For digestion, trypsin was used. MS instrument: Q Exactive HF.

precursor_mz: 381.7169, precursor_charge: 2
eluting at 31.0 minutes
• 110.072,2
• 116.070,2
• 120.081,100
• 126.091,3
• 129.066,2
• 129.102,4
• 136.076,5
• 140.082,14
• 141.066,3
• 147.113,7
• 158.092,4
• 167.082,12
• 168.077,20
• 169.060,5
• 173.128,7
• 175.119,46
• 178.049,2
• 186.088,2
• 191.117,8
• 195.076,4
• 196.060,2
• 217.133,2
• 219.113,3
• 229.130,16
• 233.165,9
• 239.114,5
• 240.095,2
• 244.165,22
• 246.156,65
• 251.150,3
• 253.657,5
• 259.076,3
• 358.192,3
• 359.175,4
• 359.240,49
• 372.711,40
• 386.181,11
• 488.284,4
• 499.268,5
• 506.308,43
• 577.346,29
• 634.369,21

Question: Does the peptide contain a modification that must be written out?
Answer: The answer is no.

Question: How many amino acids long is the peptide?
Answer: 7 residues in total.

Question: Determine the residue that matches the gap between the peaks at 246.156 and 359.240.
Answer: Taking the difference yields 113.084, in agreement with leucine or isoleucine (L/I), residue mass 113.084.

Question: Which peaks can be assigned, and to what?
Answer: [(175.119, "y1 +R"), (246.156, "y2 +A"), (359.240, "y3 +I"), (506.308, "y4 +F"), (253.657, "y4++"), (577.346, "y5 +A"), (634.369, "y6 +G"), (186.088, "b2 +QG"), (168.077, "b2-H2O"), (169.060, "b2-NH3"), (239.114, "b3-H2O"), (240.095, "b3-NH3"), (386.181, "b4-H2O"), (499.268, "b5-H2O"), (158.092, "a2"), (229.130, "a3"), (372.711, "parent-H2O++"), (129.066, "int(GA)"), (191.117, "int(AF-CO)"), (219.113, "int(AF)"), (120.081, "Imm-F")]

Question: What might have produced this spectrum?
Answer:
1. QGAFIAR, 0.99

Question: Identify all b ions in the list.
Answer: b2.